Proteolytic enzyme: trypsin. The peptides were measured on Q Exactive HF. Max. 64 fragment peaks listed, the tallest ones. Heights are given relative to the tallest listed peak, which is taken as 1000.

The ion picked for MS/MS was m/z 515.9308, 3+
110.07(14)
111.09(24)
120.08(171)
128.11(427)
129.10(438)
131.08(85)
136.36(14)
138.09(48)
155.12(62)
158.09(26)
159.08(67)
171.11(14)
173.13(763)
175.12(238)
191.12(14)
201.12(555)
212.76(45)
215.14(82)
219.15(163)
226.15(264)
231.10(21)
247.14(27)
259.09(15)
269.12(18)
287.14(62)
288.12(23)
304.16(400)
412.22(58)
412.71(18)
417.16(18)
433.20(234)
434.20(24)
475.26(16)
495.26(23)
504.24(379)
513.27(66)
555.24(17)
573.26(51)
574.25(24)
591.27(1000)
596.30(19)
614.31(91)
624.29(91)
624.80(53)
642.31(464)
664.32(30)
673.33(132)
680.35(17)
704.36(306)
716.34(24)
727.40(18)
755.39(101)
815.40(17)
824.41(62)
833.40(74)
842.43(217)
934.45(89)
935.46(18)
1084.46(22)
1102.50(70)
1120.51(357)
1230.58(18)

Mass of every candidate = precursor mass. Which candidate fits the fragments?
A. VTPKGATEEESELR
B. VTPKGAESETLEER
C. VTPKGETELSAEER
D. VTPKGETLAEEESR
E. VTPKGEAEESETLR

C
Per candidate, the matched b and y ions number 5 for A, 7 for B, 13 for C, 7 for D and 6 for E.

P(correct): 99%
Peaks accounted for: 131.08: internal-SA-28, 158.09: y1-17, 159.08: internal-SA, 173.13: a2, 175.12: y1, 201.12: b2, 226.15: internal-PK, 231.10: internal-ET, 259.09: internal-EE, 287.14: y2-17, 288.12: internal-GET, 304.16: y2, 412.22: internal-PKGE, 412.71: b8-18^2+, 417.16: internal-GETE, 433.20: y3, 504.24: y4, 513.27: internal-PKGET, 573.26: y5-18, 574.25: y5-17, 591.27: y5, 624.80: y11^2+, 642.31: internal-PKGETE, 664.32: y12-18^2+, 673.33: y12^2+, 704.36: y6, 824.41: b8-18, 833.40: y7, 842.43: b8, 934.45: y8, 1102.50: y10-18, 1120.51: y10